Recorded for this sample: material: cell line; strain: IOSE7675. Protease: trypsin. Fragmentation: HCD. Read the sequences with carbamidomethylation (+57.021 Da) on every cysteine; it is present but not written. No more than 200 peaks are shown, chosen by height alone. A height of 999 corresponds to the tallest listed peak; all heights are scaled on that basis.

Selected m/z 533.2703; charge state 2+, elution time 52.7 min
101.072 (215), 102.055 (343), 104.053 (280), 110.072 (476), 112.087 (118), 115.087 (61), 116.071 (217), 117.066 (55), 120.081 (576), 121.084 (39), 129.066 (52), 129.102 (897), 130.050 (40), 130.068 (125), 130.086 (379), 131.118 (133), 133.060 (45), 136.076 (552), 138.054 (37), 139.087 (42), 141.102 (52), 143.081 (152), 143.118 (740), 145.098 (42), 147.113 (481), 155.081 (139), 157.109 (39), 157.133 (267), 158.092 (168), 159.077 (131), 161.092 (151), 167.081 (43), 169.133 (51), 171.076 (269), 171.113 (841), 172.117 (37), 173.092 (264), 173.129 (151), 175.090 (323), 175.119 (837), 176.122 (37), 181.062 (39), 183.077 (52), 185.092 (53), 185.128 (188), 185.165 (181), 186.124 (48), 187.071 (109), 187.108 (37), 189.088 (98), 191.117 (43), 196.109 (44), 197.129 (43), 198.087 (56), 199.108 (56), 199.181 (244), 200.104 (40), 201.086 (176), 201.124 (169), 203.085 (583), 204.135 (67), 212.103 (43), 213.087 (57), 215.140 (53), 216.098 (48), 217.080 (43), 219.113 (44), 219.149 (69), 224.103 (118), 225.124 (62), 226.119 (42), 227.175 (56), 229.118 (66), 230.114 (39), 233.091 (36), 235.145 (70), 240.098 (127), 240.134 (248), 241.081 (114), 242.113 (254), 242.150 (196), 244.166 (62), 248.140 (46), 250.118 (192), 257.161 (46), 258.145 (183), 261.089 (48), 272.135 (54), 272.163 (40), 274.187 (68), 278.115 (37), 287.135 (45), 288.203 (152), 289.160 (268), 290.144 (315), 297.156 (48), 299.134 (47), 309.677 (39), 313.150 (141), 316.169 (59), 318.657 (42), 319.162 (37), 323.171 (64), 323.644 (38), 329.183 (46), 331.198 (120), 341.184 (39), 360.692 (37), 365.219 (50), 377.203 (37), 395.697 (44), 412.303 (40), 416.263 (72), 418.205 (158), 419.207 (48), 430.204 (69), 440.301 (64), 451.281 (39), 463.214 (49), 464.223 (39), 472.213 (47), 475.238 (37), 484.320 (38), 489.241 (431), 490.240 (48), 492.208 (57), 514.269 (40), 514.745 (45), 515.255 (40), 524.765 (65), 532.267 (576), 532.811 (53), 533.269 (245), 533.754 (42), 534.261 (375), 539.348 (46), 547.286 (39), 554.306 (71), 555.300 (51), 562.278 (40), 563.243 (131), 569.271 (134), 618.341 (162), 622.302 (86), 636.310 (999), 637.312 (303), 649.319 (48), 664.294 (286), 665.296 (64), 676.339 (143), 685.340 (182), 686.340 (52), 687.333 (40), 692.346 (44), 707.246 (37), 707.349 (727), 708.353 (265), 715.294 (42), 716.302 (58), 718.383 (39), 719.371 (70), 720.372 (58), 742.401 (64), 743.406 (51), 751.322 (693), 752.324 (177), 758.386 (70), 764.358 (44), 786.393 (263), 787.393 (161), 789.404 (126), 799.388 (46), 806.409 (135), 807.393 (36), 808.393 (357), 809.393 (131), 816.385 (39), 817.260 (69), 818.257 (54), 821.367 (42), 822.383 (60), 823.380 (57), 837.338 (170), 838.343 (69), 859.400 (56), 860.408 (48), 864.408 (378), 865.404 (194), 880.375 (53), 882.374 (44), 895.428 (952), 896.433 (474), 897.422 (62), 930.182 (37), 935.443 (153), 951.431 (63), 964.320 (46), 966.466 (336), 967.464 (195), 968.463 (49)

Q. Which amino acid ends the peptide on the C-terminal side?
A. Residue: arginine (R).

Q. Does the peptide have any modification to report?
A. No reportable modification.

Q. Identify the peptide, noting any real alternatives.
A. VASTAFAENR
Confidence: 0.99

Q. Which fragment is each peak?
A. 102.055 = E immonium; 112.087 = R-NH3 immonium; 120.081 = F immonium; 121.084 = F immonium iso1; 143.118 = a2; 157.109 = y1-H2O; 158.092 = y1-NH3; 171.113 = b2; 172.117 = b2 iso1; 175.119 = y1; 176.122 = y1 iso1; 240.134 = b3-H2O; 258.145 = b3; 272.135 = y2-NH3; 289.160 = y2; 318.657 = y5^2; 341.184 = b4-H2O; 395.697 = y7-H2O^2; 418.205 = y3; 419.207 = y3 iso1; 472.213 = y4-NH3; 489.241 = y4; 490.240 = y4 iso1; 533.269 = precursor^2; 636.310 = y5; 637.312 = y5 iso1; 707.349 = y6; 708.353 = y6 iso1; 808.393 = y7; 809.393 = y7 iso1; 895.428 = y8; 896.433 = y8 iso1; 966.466 = y9; 967.464 = y9 iso1; 968.463 = y9 iso2

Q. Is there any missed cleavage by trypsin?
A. No missed sites.

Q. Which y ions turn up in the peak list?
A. y1, y2, y3, y4, y5, y6, y7, y8 and y9.